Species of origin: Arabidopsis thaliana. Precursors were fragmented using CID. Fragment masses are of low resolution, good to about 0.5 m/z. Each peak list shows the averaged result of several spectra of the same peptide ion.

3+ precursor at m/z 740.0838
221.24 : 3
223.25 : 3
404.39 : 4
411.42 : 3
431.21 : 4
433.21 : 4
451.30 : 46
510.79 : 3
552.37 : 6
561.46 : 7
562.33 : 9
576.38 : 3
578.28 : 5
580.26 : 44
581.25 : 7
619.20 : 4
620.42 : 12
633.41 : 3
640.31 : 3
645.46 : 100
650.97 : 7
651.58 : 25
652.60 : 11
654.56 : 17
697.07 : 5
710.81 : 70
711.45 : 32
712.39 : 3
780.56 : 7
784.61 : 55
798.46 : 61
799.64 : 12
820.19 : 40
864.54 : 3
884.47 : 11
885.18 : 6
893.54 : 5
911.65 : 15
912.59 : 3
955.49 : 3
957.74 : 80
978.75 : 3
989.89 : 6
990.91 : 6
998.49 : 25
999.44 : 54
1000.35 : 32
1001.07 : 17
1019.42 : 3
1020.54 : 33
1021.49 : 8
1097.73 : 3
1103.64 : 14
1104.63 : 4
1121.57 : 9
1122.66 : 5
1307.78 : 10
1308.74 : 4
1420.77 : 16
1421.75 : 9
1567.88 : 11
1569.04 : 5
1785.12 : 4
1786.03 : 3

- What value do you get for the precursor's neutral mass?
  In daltons, 2217.230, from (m/z − 1.00728) × 3.

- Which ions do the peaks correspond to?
  404.39,b1
451.30,y1
510.79,b7++
552.37,b8-H2O++
561.46,b8++
562.33,y2-H2O
580.26,y2
581.25,y2 isotope
620.42,b3
633.41,y3-H2O
645.46,b9-H2O++
651.58,y3
652.60,y3 isotope
654.56,b9++
710.81,b10++
780.56,y4-H2O
784.61,b11++
798.46,y4
799.64,y4 isotope
820.19,b12++
864.54,b5
884.47,b13++
911.65,y5
912.59,y5 isotope
1020.54,b7
1021.49,b7 isotope
1097.73,y6
1103.64,b8-H2O
1104.63,b8-H2O isotope
1121.57,b8
1122.66,b8 isotope
1307.78,b9
1308.74,b9 isotope
1420.77,b10
1421.75,b10 isotope
1567.88,b11
1569.04,b11 isotope

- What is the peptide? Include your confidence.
  (itraq8)-VTDPFGVTWIFAEK(itraq8) (prob. 0.99)